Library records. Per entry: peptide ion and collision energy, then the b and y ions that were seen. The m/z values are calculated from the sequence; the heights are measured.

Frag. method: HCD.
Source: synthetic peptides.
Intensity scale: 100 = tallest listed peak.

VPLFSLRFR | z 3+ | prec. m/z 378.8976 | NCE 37
175.119 30 (y1)
197.128 4 (b2)
296.190 4 (y4 2+)
322.187 18 (y2)
339.706 15 (y5 2+)
413.240 76 (y6 2+)
469.782 100 (y7 2+)
478.288 3 (y3)
518.309 19 (y8 2+)
591.373 3 (y4)
678.405 14 (y5)
825.473 13 (y6)
938.557 4 (y7)

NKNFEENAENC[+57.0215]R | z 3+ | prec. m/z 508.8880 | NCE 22
175.119 4 (y1)
225.100 4 (y3 2+)
243.145 10 (b2)
289.621 5 (y4 2+)
317.153 13 (b5 2+)
325.140 17 (y5 2+)
335.150 11 (y2)
357.188 4 (b3)
381.674 16 (b6 2+)
382.161 20 (y6 2+)
438.696 30 (b7 2+)
446.683 7 (y7 2+)
449.193 93 (y3)
474.215 34 (b8 2+)
504.257 14 (b4)
511.204 2 (y8 2+)
538.736 6 (b9 2+)
578.235 100 (y4)
584.738 2 (y9 2+)
633.299 24 (b5)
641.759 4 (y10 2+)
649.272 47 (y5)
705.807 3 (y11 2+)
762.342 24 (b6)
763.315 30 (y6)
876.385 13 (b7)
892.358 8 (y7)
947.422 6 (b8)

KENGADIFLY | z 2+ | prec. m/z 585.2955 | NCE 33
182.081 71 (y1)
258.145 2 (b2)
295.165 31 (y2)
308.140 1 (b6 2+)
364.682 1 (b7 2+)
372.188 2 (b3)
429.209 2 (b4)
438.217 1 (b8 2+)
500.246 8 (b5)
615.273 39 (b6)
728.357 81 (b7)
875.426 100 (b8)
988.510 18 (b9)

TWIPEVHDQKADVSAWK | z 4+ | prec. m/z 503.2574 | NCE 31
147.113 12 (y1)
288.134 58 (b2)
333.192 12 (y2)
401.218 2 (b3)
404.229 4 (y3)
428.883 2 (y11 3+)
452.748 3 (y8 2+)
461.905 3 (y12 3+)
474.233 3 (b12 3+)
491.261 12 (y4)
516.777 7 (y9 2+)
537.271 100 (y14 3+)
574.291 4 (y10 2+)
574.965 9 (y15 3+)
590.330 11 (y5)
642.820 17 (y11 2+)
692.354 21 (y12 2+)
705.357 11 (y6)
756.876 16 (y13 2+)
776.394 17 (y7)
805.402 60 (y14 2+)
904.489 4 (y8)
1032.547 2 (y9)
1147.574 3 (y10)
1284.633 2 (y11)

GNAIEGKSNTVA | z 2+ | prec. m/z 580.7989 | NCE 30
172.072 58 (b2)
189.123 16 (y2)
243.109 100 (b3)
290.171 1 (y3)
356.193 18 (b4)
436.217 2 (b9 2+)
485.235 8 (b5)
486.741 12 (b10 2+)
536.275 1 (b11 2+)
552.288 1 (y11 2+)
619.341 4 (y6)
670.352 5 (b7)
676.362 33 (y7)
757.384 3 (b8)
805.405 62 (y8)
871.427 8 (b9)
918.489 21 (y9)
972.474 39 (b10)
989.526 6 (y10)

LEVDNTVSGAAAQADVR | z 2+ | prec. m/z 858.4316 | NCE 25
175.119 4 (y1)
243.134 17 (b2)
274.187 14 (y2)
342.202 4 (b3)
389.214 7 (y3)
457.229 7 (b4)
460.251 11 (y4)
571.272 4 (b5)
588.310 12 (y5)
659.347 19 (y6)
672.320 11 (b6)
730.384 20 (y7)
737.368 5 (y15 2+)
771.388 4 (b7)
801.421 12 (y8)
858.443 88 (y9)
945.475 100 (y10)
986.479 4 (b10)
1044.543 32 (y11)
1057.516 5 (b11)
1145.591 16 (y12)
1259.634 7 (y13)
1374.661 17 (y14)
1473.729 4 (y15)

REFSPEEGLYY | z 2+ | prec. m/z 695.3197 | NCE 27
182.081 18 (y1)
345.145 60 (y2)
373.677 2 (b6 2+)
433.219 3 (b3)
438.198 7 (b7 2+)
466.709 25 (b8 2+)
520.251 9 (b4)
523.251 13 (b9 2+)
604.783 3 (b10 2+)
746.347 9 (b6)
870.388 2 (y7)
875.389 9 (b7)
932.411 48 (b8)
1045.495 100 (b9)
1208.558 13 (b10)

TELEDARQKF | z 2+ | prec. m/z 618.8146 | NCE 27
166.086 22 (y1)
231.098 100 (b2)
294.181 8 (y2)
344.182 15 (b3)
503.769 69 (y8 2+)
536.275 15 (b9 2+)
568.291 14 (y9 2+)
588.251 8 (b5)
649.378 35 (y5)
764.405 41 (y6)
815.389 8 (b7)
893.448 61 (y7)
943.448 15 (b8)
1006.532 84 (y8)

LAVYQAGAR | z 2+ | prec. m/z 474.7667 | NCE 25
175.119 2 (y1)
185.128 83 (b2)
246.156 2 (y2)
251.640 3 (y5 2+)
284.197 28 (b3)
303.178 13 (y3)
333.172 10 (y6 2+)
374.215 31 (y4)
382.706 25 (y7 2+)
418.225 4 (y8 2+)
447.260 3 (b4)
502.273 53 (y5)
575.319 2 (b5)
646.356 1 (b6)
665.337 100 (y6)
764.405 71 (y7)
835.442 23 (y8)

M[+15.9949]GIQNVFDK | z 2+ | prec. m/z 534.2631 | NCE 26
147.113 26 (y1)
205.064 30 (b2)
262.140 30 (y2)
318.148 70 (b3)
375.693 7 (y6 2+)
409.208 43 (y3)
432.235 4 (y7 2+)
446.207 7 (b4)
508.277 17 (y4)
560.250 4 (b5)
622.320 43 (y5)
659.318 11 (b6)
750.378 100 (y6)
806.387 4 (b7)
863.462 20 (y7)
920.484 30 (y8)

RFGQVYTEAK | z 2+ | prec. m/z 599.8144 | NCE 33
147.113 60 (y1)
218.150 81 (y2)
294.666 4 (b5 2+)
304.177 2 (b2)
347.193 9 (y3)
361.198 3 (b3)
376.198 3 (b6 2+)
426.722 14 (b7 2+)
448.240 16 (y4)
489.257 27 (b4)
491.243 1 (b8 2+)
588.325 67 (b5)
611.304 8 (y5)
710.372 3 (y6)
751.389 38 (b6)
852.436 30 (b7)
895.452 2 (y8)
981.479 100 (b8)
1042.520 2 (y9)
1052.516 27 (b9)

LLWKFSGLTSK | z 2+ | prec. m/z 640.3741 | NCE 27
147.113 13 (y1)
227.175 25 (b2)
234.145 12 (y2)
335.193 11 (y3)
413.255 12 (b3)
434.250 12 (y8 2+)
505.298 7 (y5)
527.290 100 (y9 2+)
541.350 5 (b4)
583.832 40 (y10 2+)
592.330 19 (y6)
688.418 6 (b5)
739.398 73 (y7)
775.450 4 (b6)
832.472 2 (b7)
867.493 47 (y8)
945.556 7 (b8)
1046.603 6 (b9)
1053.573 48 (y9)

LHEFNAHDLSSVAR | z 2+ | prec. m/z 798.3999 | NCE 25
175.119 11 (y1)
246.156 7 (y2)
251.150 100 (b2)
380.193 67 (b3)
432.257 7 (y4)
519.289 14 (y5)
527.261 24 (b4)
608.807 11 (y11 2+)
626.291 4 (b11 2+)
632.373 32 (y6)
641.304 18 (b5)
673.328 87 (y12 2+)
712.341 34 (b6)
741.858 94 (y13 2+)
747.400 27 (y7)
849.400 20 (b7)
884.458 57 (y8)
955.496 31 (y9)
964.427 21 (b8)
1069.538 40 (y10)
1077.511 9 (b9)
1216.607 72 (y11)
1345.650 89 (y12)
1421.681 4 (b13)

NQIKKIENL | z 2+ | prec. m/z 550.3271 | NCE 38
132.102 19 (y1)
243.109 100 (b2)
246.145 24 (y2)
356.193 23 (b3)
427.758 9 (b7 2+)
429.276 4 (y7 2+)
616.366 22 (y5)
725.467 11 (b6)
744.461 41 (y6)
854.509 12 (b7)
857.545 22 (y7)